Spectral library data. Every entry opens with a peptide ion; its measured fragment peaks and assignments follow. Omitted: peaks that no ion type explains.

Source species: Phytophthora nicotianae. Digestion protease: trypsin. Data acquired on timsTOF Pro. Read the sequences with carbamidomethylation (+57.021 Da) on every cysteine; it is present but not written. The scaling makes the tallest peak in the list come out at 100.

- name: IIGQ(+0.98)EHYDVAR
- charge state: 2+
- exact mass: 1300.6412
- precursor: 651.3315
460.254 1 "y4"
529.241 1 "y9-18^2+"
623.320 4 "y5"
679.353 2 "b6"
760.379 9 "y6"
842.417 1 "b7"
889.417 10 "y7"
957.438 2 "b8"
1056.519 1 "b9"
1075.492 33 "y9"
1188.570 22 "y10"
1301.654 100 "prec"
Reliability: near certain

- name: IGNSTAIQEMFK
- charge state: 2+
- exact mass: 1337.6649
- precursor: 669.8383
372.191 12 "b4"
536.254 16 "y4-18"
682.322 39 "y5"
795.405 53 "y6"
866.443 62 "y7"
967.493 100 "y8"
1054.536 20 "y9"
1055.539 21 "y9 isotope"
1168.586 81 "y10"
1225.594 45 "y11"
Reliability: near certain

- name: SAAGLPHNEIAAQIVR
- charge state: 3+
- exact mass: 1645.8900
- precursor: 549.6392
387.277 2 "y3"
515.332 6 "y4"
567.308 2 "y10-17^2+"
575.826 3 "y10^2+"
586.371 5 "y5"
657.404 14 "y6"
770.491 4 "y7"
780.430 7 "y15^2+"
849.422 2 "a9"
877.414 1 "b9"
899.540 4 "y8"
990.494 2 "b10"
1013.582 8 "y9"
1132.588 1 "b12"
1230.664 5 "y11-17"
1247.693 65 "y11"
1417.806 31 "y13"
1471.808 5 "y14-17"
1488.836 100 "y14"
Reliability: near certain